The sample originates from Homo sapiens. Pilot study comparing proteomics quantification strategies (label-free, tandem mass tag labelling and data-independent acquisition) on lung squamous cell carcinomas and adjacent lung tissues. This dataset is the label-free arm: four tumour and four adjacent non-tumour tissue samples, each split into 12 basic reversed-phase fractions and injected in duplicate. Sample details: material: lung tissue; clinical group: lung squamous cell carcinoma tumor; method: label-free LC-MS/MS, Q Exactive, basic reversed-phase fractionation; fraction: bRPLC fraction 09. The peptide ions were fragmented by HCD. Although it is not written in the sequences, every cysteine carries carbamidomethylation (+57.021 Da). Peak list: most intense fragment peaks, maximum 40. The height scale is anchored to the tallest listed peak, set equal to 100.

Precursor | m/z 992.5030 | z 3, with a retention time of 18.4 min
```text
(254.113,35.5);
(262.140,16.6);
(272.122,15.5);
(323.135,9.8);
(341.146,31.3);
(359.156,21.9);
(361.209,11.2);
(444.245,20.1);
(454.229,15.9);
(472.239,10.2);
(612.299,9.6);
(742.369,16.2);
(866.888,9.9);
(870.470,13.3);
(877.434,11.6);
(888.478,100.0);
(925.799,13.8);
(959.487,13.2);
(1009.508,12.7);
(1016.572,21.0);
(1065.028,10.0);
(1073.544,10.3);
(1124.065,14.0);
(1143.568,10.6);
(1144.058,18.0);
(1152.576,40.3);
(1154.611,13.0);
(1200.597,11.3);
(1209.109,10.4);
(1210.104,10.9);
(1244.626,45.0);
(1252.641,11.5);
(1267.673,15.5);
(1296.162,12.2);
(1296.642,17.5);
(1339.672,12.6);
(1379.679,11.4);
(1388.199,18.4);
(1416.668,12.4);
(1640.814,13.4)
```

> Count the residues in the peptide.
Residue count: 27.

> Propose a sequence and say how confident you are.
TVPSSSLGTQTYICNVNHKPSNTKVDK
Est. probability: 0.99

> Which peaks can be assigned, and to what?
* 254.113 = internal PSS-H2O
* 262.140 = y2
* 272.122 = internal PSS
* 359.156 = internal PSSS
* 361.209 = y3
* 444.245 = a5
* 454.229 = b5-H2O
* 472.239 = b5
* 870.470 = y8-H2O
* 888.478 = y8
* 925.799 = y25³⁺
* 1009.508 = y17²⁺
* 1016.572 = y9
* 1065.028 = y18-NH3²⁺
* 1073.544 = y18²⁺
* 1124.065 = y19²⁺
* 1143.568 = y20-H2O²⁺
* 1144.058 = y20-NH3²⁺
* 1152.576 = y20²⁺
* 1200.597 = y21-NH3²⁺
* 1209.109 = y21²⁺
* 1252.641 = y22²⁺
* 1267.673 = y11
* 1296.162 = y23²⁺
* 1339.672 = y24²⁺
* 1379.679 = y25-NH3²⁺
* 1388.199 = y25²⁺
* 1640.814 = y14